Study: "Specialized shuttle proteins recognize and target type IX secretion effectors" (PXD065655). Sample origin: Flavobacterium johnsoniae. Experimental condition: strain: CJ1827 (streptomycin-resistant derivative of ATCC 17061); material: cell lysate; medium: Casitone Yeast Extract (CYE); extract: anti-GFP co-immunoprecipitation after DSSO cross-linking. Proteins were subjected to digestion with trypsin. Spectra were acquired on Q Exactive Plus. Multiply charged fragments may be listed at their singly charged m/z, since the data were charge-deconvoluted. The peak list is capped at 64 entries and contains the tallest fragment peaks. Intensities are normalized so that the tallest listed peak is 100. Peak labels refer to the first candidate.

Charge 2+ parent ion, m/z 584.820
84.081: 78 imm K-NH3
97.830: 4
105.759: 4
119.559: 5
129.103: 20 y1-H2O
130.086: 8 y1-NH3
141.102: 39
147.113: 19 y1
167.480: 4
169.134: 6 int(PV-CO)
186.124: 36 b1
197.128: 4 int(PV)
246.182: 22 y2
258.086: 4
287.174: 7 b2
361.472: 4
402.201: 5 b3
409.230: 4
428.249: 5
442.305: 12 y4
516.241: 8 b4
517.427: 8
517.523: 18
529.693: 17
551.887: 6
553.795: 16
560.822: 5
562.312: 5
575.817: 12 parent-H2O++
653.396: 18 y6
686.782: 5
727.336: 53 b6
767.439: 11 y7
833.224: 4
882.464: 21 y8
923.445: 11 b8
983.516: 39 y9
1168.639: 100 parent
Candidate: [+57.0215]-KTDNPNPVVK - more likely than not, 65%; or K[+57.0215]TDNPNPVVK - less likely, 25%
The fragments leave the site open.